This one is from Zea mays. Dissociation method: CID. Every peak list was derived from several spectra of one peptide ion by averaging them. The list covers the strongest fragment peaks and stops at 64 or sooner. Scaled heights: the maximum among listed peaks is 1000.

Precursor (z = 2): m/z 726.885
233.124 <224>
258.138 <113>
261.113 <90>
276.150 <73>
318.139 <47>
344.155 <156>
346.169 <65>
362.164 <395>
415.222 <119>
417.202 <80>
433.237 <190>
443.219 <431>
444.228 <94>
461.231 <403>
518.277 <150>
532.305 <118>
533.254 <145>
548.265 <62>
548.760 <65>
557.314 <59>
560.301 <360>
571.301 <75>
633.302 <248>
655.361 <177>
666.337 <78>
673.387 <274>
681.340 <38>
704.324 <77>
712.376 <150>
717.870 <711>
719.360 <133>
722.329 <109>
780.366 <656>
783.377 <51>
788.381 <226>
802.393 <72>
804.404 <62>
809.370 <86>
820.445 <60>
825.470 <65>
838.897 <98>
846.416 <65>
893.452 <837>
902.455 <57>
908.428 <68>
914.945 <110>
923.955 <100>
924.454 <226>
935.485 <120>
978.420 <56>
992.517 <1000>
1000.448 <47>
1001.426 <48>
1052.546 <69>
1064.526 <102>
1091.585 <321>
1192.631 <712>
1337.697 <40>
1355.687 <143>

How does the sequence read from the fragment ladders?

Neutral mass 1451.755 Da (precursor m/z 726.885, 2+).

We read the y series from the C-terminus, starting from water plus a proton (19.018):
y2 276.150: +257.132 = perhaps A + W, or E + K, or R + T (order unknown)
y4 518.277: +242.127 = perhaps E + L/I, or K + N (order unknown)
y5 633.302: +115.025 = D
y6 780.366: +147.064 = F
y7 893.452: +113.086 = L/I
y8 992.517: +99.065 = V
y9 1091.585: +99.068 = V
y10 1192.631: +101.046 = T
y11 1355.687: +163.056 = Y
Remaining mass between the last y ion and MH+: 97.08 = P

From a start of one proton (1.007), the b ions read from the N-terminal end:
b2 261.113: +260.106 = perhaps L/I + M(+15.99), or P + Y (order unknown)
b3 362.164: +101.051 = T
b4 461.231: +99.067 = V
b5 560.301: +99.070 = V
b6 673.387: +113.086 = L/I
b7 820.445: +147.058 = F
b8 935.485: +115.040 = D
b9 1064.526: +129.041 = E
MH+ minus water minus the last b ion: 370.23 = a gap (residues unknown)

Between the cleavages of b 1064.526 and y 276.150, by the precursor mass: 113.09 = L/I

Reading, N- to C-terminus: PYTVVLFDEL(257.132 Da) (unresolved stretches are given as masses). I and L are not distinguished.

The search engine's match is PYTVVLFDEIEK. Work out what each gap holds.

- EK: calculated 257.138, observed 257.132
Whole peptide: calculated 1451.755 Da, measured 1451.755.

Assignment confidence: 99%
Fragment annotation: a2 at 233.124, y2-H2O at 258.138, b2 at 261.113, y2 at 276.150, b3-H2O at 344.155, b3 at 362.164, a4 at 433.237, b4-H2O at 443.219, b4-H2O iso1 at 444.228, b4 at 461.231, y4 at 518.277, a5 at 532.305, b5 at 560.301, y5 at 633.302, b6-H2O at 655.361, b6 at 673.387, precursor-H2O^2+ at 717.870, y6 at 780.366, b7 at 820.445, y7 at 893.452, b8 at 935.485, y8 at 992.517, b9 at 1064.526, y9 at 1091.585, y10 at 1192.631, y11-H2O at 1337.697, y11 at 1355.687